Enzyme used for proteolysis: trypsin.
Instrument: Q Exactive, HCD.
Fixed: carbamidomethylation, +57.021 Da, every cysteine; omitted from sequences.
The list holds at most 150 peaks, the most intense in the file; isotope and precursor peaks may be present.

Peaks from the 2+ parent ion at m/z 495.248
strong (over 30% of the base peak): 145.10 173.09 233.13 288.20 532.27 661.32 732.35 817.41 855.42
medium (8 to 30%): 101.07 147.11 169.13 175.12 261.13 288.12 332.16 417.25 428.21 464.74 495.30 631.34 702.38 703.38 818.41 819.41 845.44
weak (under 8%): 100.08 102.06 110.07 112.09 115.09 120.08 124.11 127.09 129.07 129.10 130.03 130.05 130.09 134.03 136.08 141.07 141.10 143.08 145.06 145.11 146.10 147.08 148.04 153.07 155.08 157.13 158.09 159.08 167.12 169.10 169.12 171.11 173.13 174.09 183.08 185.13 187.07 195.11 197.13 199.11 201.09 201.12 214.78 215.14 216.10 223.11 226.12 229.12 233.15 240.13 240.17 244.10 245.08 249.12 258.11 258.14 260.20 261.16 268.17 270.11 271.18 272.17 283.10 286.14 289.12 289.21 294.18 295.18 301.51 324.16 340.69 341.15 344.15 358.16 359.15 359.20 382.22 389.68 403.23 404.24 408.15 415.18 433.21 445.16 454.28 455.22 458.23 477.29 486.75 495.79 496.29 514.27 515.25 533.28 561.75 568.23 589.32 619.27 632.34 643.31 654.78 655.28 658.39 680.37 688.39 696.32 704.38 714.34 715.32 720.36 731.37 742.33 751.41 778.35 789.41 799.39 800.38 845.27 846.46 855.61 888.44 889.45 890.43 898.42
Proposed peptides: {"TADAVEDLR": "99%"}
Elemental formula: C40H68N12O17
Protein: Protein kinase C and casein kinase substrate in neurons protein 2 (PACSIN2, O13154)
Measured neutral mass: 988.481 Da
Peak assignments: 175.12 y1 +R | 288.20 y2 +L | 403.23 y3 +D | 532.27 y4 +E | 631.34 y5 +V | 702.38 y6 +A | 817.41 y7 +D | 888.44 y8 +A | 173.09 b2 +TA | 288.12 b3 +D | 158.09 y1-NH3 | 271.18 y2-NH3 | 514.27 y4-H2O | 515.25 y4-NH3 | 799.39 y7-H2O | 800.38 y7-NH3 | 155.08 b2-H2O | 270.11 b3-H2O | 341.15 b4-H2O | 145.10 a2 | 159.08 int. AD-CO | 171.11 int. AV | 187.07 int. AD | 201.12 int. VE-CO | 229.12 int. VE | 245.08 int. ED | 258.11 int. ADA | 286.14 int. DAV | 344.15 int. VED | 358.16 int. EDL | 415.18 int. DAVE | 102.06 imm. E | 112.09 imm. R-NH3 | 146.10 a2 isotope | 174.09 b2 isotope | 289.12 b3 isotope | 289.21 y2 isotope | 404.24 y3 isotope | 533.28 y4 isotope | 632.34 y5 isotope | 703.38 y6 isotope | 704.38 y6 2nd isotope | 818.41 y7 isotope | 819.41 y7 2nd isotope | 889.45 y8 isotope